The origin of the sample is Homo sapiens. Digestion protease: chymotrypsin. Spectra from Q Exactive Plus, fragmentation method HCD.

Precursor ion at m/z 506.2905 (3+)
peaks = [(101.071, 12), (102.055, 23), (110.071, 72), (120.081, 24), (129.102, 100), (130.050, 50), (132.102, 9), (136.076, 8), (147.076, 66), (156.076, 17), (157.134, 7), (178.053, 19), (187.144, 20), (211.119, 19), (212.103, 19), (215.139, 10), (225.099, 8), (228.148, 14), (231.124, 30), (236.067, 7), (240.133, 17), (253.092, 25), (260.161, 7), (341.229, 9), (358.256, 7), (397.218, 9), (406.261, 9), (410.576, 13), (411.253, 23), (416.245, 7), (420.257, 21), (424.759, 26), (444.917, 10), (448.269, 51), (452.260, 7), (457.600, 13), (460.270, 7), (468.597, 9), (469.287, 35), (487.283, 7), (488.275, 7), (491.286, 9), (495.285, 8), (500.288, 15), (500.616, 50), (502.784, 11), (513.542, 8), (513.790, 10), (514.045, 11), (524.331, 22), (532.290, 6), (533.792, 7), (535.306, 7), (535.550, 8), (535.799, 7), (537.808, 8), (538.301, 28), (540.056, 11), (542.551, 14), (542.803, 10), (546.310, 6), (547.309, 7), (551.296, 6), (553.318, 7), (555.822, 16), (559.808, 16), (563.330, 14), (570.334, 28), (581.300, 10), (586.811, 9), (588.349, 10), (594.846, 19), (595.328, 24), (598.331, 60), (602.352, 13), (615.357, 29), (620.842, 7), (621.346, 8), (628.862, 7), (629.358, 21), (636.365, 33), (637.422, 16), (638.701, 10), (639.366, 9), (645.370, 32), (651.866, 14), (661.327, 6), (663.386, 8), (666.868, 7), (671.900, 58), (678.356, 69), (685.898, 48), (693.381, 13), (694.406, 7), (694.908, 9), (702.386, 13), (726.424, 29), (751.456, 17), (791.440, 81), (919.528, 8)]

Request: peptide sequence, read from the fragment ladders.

The 3+ precursor ion, m/z 506.2905, has neutral mass 1515.850 Da.

y ions read from the C-terminal end; the starting point is water plus a proton (19.018):
y1 147.076: +128.058 = Q
y2 260.161: +113.085 = L/I
y4 563.330: +303.169 = a gap that may be F + R (this step gives no order)
y5 678.356: +115.026 = D
y6 791.440: +113.084 = L/I
y7 919.528: +128.088 = K
Beyond the last y ion, up to the whole peptide (MH+): 597.33 = a stretch that the mass alone does not identify

b-ion series, N-terminus onward, starting at 1.007 (a proton):
b2 228.148: +227.141 = a gap that may be A + R, or L/I + N, or Q + V (this step gives no order)
b3 341.229: +113.081 = L/I
b4 469.287: +128.058 = Q
b5 598.331: +129.044 = E
b6 726.424: +128.093 = K

These singly charged ions give only part of the sequence: <gap 227.141>LQEKLD<gap 303.169>LQ. Each L may be isoleucine.

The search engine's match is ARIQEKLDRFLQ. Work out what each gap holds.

AR accounts for the 227.141 gap (calc. 227.138).
RF accounts for the 303.169 gap (calc. 303.170).
Total: 1515.852 Da calculated, 1515.850 Da from the precursor.

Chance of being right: 0.99
Assignments: 101.071 -> Imm-Q, 102.055 -> Imm-E, 120.081 -> Imm-F, 130.050 -> y1-NH3, 147.076 -> y1, 211.119 -> b2-NH3, 228.148 -> b2, 260.161 -> y2, 341.229 -> b3, 411.253 -> b7-H2O(2+), 420.257 -> b7(2+), 452.260 -> b4-NH3, 460.270 -> y7(2+), 469.287 -> b4, 500.288 -> precursor-H2O(3+), 500.616 -> precursor-NH3(3+), 532.290 -> int LDRF, 547.309 -> b9-NH3(2+), 555.822 -> b9(2+), 563.330 -> y4, 570.334 -> a5, 581.300 -> b5-NH3, 598.331 -> b5, 620.842 -> b10-NH3(2+), 621.346 -> b10-NH3(2+) isotope, 629.358 -> b10(2+), 661.327 -> y5-NH3, 678.356 -> y5, 685.898 -> b11(2+), 726.424 -> b6, 791.440 -> y6, 919.528 -> y7